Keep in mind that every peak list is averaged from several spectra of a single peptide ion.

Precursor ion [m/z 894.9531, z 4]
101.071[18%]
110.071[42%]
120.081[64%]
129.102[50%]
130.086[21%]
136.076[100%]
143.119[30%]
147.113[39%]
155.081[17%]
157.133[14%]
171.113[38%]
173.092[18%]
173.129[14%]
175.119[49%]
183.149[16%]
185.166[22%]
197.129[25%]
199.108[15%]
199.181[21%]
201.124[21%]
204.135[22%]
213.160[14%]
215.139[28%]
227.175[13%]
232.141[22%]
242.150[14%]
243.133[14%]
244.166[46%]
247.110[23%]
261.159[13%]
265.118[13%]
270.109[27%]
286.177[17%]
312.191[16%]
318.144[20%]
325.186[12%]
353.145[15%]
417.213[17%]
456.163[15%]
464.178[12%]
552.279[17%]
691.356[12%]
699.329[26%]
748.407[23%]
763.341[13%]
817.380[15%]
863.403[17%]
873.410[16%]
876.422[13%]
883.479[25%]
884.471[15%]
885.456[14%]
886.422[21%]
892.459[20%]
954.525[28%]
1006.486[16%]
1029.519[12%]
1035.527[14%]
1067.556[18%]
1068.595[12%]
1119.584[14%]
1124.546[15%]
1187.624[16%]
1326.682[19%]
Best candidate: AVYTALLEPGDTVLGM[Oxidation]NLAHGGHLTHGSPVNFSGK
Certainty: 60%
Could also be: none of these (confidence 40%)
What each peak is: imm. H (110.071), imm. F (120.081), y1-H2O (129.102), y1-NH3 (130.086), imm. Y (136.076), a2 (143.119), y1 (147.113), b2 (171.113), y2 (204.135), internal PGD (270.109), internal TAL (286.177), b4-H2O (417.213), y5 (552.279), y7 (748.407), y9 (892.459), y10 (1029.519)

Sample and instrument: Material from Escherichia coli was analysed. The experiment used HCD for fragmentation.